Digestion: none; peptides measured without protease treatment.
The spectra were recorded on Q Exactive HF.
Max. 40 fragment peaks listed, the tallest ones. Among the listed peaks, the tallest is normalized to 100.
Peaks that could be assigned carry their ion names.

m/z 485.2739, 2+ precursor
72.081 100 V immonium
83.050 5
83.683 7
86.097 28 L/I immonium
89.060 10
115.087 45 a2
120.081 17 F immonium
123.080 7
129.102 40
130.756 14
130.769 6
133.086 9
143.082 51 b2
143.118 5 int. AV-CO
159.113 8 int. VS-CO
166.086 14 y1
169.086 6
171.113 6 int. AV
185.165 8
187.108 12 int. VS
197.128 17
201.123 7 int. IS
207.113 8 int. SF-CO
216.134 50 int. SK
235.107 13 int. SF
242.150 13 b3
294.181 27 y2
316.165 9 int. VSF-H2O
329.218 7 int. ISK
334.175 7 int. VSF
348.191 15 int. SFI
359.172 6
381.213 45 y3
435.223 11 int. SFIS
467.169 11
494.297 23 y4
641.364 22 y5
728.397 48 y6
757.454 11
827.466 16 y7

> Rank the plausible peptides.
AAVSFISKF
Probability correct: 99%